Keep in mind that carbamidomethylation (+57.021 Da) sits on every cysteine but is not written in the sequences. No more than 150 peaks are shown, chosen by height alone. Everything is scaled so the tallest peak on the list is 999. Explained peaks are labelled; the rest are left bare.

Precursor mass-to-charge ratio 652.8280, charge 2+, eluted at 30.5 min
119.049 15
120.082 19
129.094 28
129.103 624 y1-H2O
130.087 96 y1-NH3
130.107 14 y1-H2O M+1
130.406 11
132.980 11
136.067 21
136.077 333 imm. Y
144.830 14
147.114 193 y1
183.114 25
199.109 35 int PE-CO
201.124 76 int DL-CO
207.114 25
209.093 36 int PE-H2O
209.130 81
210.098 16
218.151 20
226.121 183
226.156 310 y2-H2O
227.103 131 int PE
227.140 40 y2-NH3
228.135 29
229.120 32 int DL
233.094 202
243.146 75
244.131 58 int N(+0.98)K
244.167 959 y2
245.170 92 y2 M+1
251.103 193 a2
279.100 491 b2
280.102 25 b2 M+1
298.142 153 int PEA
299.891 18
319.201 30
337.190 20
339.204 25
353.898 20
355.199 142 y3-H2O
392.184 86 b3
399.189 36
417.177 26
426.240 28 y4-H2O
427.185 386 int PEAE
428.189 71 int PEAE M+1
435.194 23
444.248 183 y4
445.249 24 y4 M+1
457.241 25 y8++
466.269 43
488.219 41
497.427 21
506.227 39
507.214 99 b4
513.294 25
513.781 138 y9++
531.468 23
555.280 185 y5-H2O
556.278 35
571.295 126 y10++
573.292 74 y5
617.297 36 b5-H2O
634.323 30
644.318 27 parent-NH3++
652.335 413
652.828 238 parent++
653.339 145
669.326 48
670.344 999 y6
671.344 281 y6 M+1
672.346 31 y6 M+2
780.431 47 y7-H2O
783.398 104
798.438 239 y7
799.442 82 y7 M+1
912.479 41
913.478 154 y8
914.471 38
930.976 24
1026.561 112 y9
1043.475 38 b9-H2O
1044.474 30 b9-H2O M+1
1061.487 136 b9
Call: YDLN(+0.98)KPEAEPK (very strong)
Modifications: deamidation on N4
Chemical formula: C58H89N13O21
Theoretical neutral mass: 1303.6296 Da
Measured neutral mass: 1303.641 Da

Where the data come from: Taxonomy: Homo sapiens. The data were collected using HCD fragmentation.